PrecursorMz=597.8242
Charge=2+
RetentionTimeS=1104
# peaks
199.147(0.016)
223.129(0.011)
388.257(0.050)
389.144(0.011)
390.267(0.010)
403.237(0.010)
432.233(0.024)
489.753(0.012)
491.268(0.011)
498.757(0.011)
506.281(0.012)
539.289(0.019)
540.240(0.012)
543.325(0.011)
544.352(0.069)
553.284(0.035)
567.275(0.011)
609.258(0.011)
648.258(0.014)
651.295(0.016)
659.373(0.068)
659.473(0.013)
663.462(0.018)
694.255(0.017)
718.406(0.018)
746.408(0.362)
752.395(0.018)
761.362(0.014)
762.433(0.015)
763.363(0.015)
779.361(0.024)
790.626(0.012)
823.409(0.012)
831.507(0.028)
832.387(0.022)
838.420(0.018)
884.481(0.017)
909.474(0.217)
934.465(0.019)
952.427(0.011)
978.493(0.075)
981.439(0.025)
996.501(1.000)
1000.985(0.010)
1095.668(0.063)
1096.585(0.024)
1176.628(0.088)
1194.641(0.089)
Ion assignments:
- y(4), 388.257
- y(6) +GV, 544.352
- y(7) +D, 659.373
- y(8) +S, 746.408
- y(9) +Y, 909.474
- y(10) +S, 996.501
- y(10)^2, 498.757
- b(2) +VV, 199.147
- b(6), 651.295
- y(10)-H2O, 978.493
- y(10)-H2O^2, 489.753
- y(11)-H2O^2, 539.289
- prec, 1194.641
Hits: {"VVSYSDGVGLAK": "very high"}
Formula: C53H87N13O18
Calculated monoisotopic mass: 1193.6292 Da
Precursor error: +3.9 ppm
Explained intensity: 75%
Backbone bonds with an ion: 6 of 11
Observed mass: 1193.634 Da
Cleavage: one end was not made by the enzyme

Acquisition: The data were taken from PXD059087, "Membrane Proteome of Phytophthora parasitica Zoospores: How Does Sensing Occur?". This one is from Phytophthora nicotianae. Sample conditions: material: zoospore flagella membrane fraction; time: zoospore stage; medium: V8 liquid medium, then 2% water agar for 7 days, zoospores released in water; extract: membrane-enriched (Mem-PER), SDS-PAGE gel band in-gel tryptic digest. The protease used was trypsin. Data were collected on timsTOF Pro.